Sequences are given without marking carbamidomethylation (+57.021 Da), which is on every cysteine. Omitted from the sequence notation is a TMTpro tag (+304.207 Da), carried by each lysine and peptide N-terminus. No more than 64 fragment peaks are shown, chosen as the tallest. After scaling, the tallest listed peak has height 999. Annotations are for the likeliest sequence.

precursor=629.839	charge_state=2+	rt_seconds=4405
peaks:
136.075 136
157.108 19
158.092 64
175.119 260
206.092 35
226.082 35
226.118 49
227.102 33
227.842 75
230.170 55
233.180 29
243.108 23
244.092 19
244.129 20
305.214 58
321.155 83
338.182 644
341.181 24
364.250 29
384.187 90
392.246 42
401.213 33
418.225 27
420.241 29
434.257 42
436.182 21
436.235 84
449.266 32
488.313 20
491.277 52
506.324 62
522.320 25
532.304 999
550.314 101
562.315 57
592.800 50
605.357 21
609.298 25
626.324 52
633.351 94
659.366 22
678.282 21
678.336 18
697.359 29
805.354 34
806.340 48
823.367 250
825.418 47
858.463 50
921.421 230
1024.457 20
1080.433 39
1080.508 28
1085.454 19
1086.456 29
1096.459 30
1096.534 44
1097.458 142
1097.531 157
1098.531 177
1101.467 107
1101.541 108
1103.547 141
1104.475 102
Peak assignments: 175.119: y1, 401.213: y3, 626.324: y5, 697.359: y6, 825.418: y7, 434.257: b1, 562.315: b2, 633.351: b3, 858.463: b5, 157.108: y1-H2O, 158.092: y1-NH3, 384.187: y3-NH3, 609.298: y5-NH3, 605.357: a3, 305.214: whole tag
Likeliest peptide: EQAPQPER - confident
Modifications: only the fixed ones
Elemental formula: C47[13C]7H88N14[15N]2O18
Calculated mass: 1257.6638 Da
Matched intensity: 17%
Backbone bonds with an ion: 5 of 7
Protein match: ATP-dependent DNA helicase Q5 (RECQL5, O94762)
Position in protein: 680-687
Organism: Homo sapiens
Precursor neutral mass: 1257.663 Da

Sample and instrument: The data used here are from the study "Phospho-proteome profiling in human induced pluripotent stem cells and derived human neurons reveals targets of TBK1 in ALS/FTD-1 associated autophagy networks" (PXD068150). Origin (species): Homo sapiens. The study identifies TBK1 phosphorylation targets linked to ALS/FTD by comparing isogenic induced pluripotent stem cell lines with different TBK1 genotypes, both as proliferating stem cells and as induced excitatory neurons. Samples were multiplexed with TMTpro 18-plex labels and analysed by phosphoproteomics normalised to protein abundance. Experimental condition: method: TMTpro 18-plex, Orbitrap HCD MS2. The digest was prepared with trypsin. Tandem mass spectra were obtained by HCD.